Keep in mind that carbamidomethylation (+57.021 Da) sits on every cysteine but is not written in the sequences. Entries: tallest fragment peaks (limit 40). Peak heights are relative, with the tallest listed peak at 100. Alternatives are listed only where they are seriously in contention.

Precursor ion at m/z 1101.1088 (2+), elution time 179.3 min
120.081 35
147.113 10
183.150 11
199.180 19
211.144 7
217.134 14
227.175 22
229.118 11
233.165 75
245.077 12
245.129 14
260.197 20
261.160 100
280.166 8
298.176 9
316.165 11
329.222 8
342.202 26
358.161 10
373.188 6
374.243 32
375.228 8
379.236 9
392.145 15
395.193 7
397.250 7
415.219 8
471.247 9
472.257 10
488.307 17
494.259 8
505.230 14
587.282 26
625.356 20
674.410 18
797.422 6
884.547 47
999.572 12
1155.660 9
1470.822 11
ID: FILLDEPFAGVDPISVLDIK (99%)
Molecular formula: C105H165N21O30
Calculated mass: 2200.2031 Da
Precursor mass error: -0.0 ppm
Explained intensity: 90%
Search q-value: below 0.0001
Taxon: Proteus mirabilis
Observed mass: 2200.203 Da
Residues the ladder does not order: F1-I2, L4-E6, P7-A9, G10-V11, P13-I14, S15-V16
Assignments:
120.081 35 immonium F
147.113 10 y1
183.150 11 int. PI-CO
199.180 19 int. IL-CO
211.144 7 int. PI
217.134 14 int. PF-CO
227.175 22 int. IL
229.118 11 int. LD
233.165 75 a2
245.077 12 int. DE
245.129 14 int. PF
260.197 20 y2
261.160 100 b2
280.166 8 int. PIS-H2O
298.176 9 int. PIS
316.165 11 int. PFA
329.222 8 ?
342.202 26 int. LLD
358.161 10 int. LDE
373.188 6 int. PFAG
374.243 32 b3
375.228 8 y3
379.236 9 ?
392.145 15 ?
395.193 7 ?
397.250 7 ?
415.219 8 int. SVLD
471.247 9 int. LLDE
472.257 10 int. PFAGV
488.307 17 y4
494.259 8 ?
505.230 14 ?
587.282 26 int. PFAGVD
625.356 20 int. PISVLD
674.410 18 y6
797.422 6 ?
884.547 47 y8
999.572 12 y9
1155.660 9 y11
1470.822 11 y14

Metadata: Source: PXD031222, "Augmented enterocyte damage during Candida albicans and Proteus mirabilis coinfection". Species in the dataset: Candida albicans and Proteus mirabilis HI4320. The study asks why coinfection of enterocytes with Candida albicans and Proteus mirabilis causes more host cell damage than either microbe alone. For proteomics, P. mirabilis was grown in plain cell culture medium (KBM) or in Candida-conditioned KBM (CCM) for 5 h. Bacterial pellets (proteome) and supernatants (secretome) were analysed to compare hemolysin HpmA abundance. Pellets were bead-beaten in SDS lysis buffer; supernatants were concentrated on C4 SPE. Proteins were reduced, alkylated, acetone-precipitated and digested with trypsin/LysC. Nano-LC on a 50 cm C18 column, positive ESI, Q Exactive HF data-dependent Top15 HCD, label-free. Conditions of this sample: strain: HI4320; medium: KBM cell culture medium; treatment: none (unconditioned medium); time: 5 h. The enzyme used for digestion was trypsin. Measurements were performed with Q Exactive HF as the instrument.